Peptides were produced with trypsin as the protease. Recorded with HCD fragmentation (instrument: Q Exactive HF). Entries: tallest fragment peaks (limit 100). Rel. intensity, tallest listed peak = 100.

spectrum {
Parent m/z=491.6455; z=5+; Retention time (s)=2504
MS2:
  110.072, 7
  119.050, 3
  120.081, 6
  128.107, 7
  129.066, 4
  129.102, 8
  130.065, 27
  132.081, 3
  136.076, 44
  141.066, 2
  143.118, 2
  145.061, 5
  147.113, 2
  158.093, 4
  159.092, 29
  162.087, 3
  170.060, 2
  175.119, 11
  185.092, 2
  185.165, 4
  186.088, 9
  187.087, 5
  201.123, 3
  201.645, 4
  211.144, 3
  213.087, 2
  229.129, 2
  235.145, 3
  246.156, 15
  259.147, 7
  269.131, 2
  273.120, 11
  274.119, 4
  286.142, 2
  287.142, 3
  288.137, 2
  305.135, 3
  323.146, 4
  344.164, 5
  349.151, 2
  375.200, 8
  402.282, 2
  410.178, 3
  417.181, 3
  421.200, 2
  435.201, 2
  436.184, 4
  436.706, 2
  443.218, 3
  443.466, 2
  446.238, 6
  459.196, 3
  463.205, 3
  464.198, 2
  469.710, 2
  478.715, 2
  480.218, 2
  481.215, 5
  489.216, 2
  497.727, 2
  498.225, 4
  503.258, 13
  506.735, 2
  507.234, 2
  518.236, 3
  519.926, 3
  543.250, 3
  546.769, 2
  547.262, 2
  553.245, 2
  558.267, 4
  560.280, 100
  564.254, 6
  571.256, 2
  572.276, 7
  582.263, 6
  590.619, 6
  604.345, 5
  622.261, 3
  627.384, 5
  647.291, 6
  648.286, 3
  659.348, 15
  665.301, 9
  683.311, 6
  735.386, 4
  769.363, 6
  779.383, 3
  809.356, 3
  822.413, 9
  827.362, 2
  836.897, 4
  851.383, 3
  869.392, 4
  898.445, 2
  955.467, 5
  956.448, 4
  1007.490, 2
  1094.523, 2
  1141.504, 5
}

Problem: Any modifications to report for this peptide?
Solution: Yes. Present: an acetaldehyde adduct on the N-terminus and oxidation on M2.

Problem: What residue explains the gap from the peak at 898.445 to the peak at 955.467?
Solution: Observed difference: 57.022. Matching residue: glycine (G). Residue mass: 57.021.

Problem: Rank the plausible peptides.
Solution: {"[Delta:H(2)C(2)]-IM[Oxidation]GLDLPDGGHLTHGYMSDVKR": "very likely, 90%"}

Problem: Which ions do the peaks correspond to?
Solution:
H immonium 110.072
Y immonium 136.076
y1-NH3 158.093
y1 175.119
y3²⁺ 201.645
a2 259.147
b2-H2O 269.131
int GLD 286.142
b2 287.142
b3 344.164
y3 402.282
int THGY 459.196
y14³⁺ 519.926
y9²⁺ 546.769
y15³⁺ 558.267
b5 572.276
y16³⁺ 590.619
y5 604.345
y6 735.386
y14²⁺ 779.383
y15²⁺ 836.897
y7 898.445
y8 955.467

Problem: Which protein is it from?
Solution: Serine hydroxymethyltransferase, mitochondrial (SHMT2, P34897), residues 161 to 182.